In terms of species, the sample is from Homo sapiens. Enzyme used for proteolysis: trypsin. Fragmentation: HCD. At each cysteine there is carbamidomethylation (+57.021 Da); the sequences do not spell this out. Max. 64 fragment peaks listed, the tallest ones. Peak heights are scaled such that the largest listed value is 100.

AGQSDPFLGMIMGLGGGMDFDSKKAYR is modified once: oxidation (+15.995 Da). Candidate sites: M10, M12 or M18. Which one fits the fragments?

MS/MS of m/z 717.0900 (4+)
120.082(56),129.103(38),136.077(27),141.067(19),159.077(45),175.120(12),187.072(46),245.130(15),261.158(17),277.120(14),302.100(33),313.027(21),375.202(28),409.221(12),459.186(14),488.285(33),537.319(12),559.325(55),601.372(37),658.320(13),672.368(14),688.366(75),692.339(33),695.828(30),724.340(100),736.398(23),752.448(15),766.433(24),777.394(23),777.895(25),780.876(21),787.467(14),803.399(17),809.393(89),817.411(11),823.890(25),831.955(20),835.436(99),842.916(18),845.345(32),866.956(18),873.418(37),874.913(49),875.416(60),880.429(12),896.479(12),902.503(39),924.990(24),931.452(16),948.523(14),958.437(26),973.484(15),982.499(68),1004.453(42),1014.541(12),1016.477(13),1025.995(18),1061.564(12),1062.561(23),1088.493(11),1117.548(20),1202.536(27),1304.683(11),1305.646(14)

The answer is M18, corresponding to AGQSDPFLGMIMGLGGGM[Oxidation]DFDSKKAYR. When tested against y12++ at 695.828, y13++ at 724.340 and y15++ at 809.393, the placement at M18 holds and the placement at M12 does not. Ion evidence (y13++ at 724.340, y15++ at 809.393 and y16++ at 874.913) fits M18, not M10.

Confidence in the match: fairly confident
Peak assignments: immonium F (120.082) | immonium Y (136.077) | y1+ (175.120) | y3+ (409.221) | b5+ (459.186) | y4+ (537.319) | y11-H2O++ (658.320) | y13-CH4SO++ (692.339) | y12++ (695.828) | y13++ (724.340) | y6+ (752.448) | y15-CH4SO++ (777.394) | y15-CH4SO++ 13C (777.895) | y14++ (780.876) | y15++ (809.393) | y16-CH4SO++ (842.916) | b9+ (873.418) | y16++ (874.913) | y16++ 13C (875.416) | y17++ (931.452) | b10+ (1004.453) | y8+ (1014.541) | y19-H2O++ (1016.477) | b11+ (1117.548)